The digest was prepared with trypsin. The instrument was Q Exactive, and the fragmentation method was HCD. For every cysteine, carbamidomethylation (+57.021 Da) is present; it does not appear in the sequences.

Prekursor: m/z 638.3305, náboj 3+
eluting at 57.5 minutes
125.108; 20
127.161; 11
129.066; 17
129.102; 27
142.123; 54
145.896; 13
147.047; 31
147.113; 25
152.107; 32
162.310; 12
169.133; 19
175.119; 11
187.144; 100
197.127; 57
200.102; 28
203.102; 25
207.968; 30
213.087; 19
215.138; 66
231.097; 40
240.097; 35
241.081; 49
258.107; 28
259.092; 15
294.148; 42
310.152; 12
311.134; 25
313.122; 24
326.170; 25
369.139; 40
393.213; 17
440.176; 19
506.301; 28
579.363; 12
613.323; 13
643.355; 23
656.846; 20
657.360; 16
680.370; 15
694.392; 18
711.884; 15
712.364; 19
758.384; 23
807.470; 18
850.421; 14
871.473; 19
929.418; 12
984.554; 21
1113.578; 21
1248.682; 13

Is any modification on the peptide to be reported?
Yes, it bears oxidation on M15.

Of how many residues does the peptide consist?
Its length is 16 residues.

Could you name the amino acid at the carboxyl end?
It is lysine (K).

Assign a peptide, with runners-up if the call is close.
LTEEQAQELIDHLVM[Oxidation]K, probability 0.99

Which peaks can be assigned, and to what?
  129.10 y1-H2O
  147.11 y1
  187.14 a2
  197.13 b2-H2O
  200.10 int. QA
  203.10 int. TE-CO
  213.09 int. TE-H2O
  215.14 b2
  231.10 int. TE
  240.10 int. EQ-H2O
  241.08 int. EE-H2O
  258.11 int. EQ
  259.09 int. EE
  294.15 y2
  326.17 b3-H2O
  393.21 y3
  506.30 y4
  579.36 y5-CH4SO
  643.36 y5
  656.85 y11++
  711.88 y12-H2O++
  712.36 y12-NH3++
  758.38 y6
  807.47 y7-CH4SO
  871.47 y7
  929.42 b8
  984.55 y8
  1113.58 y9

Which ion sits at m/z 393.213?
The signal at m/z 393.213 corresponds to y3, namely the last 3 residues (VMK), charge 1+.